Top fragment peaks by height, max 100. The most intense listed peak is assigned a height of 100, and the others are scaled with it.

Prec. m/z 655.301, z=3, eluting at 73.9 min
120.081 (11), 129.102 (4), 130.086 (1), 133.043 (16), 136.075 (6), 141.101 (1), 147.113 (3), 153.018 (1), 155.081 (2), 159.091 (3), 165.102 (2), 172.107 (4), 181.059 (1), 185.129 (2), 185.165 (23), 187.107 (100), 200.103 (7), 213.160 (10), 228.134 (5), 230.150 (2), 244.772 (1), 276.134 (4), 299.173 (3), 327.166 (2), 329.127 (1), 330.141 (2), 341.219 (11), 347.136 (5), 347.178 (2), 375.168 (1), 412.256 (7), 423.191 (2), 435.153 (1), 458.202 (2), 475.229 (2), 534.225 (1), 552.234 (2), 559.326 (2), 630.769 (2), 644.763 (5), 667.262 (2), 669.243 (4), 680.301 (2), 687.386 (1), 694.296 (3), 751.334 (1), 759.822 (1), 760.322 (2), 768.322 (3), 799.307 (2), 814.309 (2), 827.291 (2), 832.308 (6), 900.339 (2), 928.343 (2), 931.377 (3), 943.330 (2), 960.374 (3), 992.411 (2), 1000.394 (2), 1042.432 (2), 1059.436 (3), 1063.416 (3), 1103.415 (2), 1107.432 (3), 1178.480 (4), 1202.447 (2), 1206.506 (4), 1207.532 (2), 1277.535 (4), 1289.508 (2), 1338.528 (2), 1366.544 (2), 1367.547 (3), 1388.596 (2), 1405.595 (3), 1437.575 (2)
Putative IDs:
1) LVQAFQYTDEHGEVC[+57.0215]PA, very likely
Chemical formula: C86H126N22O29S; Share of listed intensity explained: 66%; Cleavages seen: 7 of 16; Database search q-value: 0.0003; Protein match: Peroxiredoxin-2 (PRDX2, P32119); Neutral mass: 1962.881 Da; Order taken from the database: L1-V2, Y7-V14, P16-A17
Peak assignments:
120.081: imm. F
133.043: imm. C(cam)
136.075: imm. Y
172.107: QA-CO internal
185.165: a2
187.107: y2
200.103: QA internal
213.160: b2
228.134: VQ internal
276.134: FQ internal
299.173: VQA internal
329.127: y3-H2O
341.219: b3
347.136: y3
412.256: b4
475.229: QAFQ internal
559.326: b5
687.386: b6
694.296: y12-H2O++
751.334: y7-H2O
768.322: y13-NH3++
1277.535: y11
1405.595: y12

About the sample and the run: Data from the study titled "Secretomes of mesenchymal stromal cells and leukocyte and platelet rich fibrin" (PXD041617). Species sampled: Homo sapiens. Recorded for this sample: material: L-PRF conditioned medium; extract: conditioned medium, 3 kDa ultrafiltration. Proteins were cut into peptides with trypsin. Fragment spectra were generated by HCD and measured on LTQ Orbitrap Elite.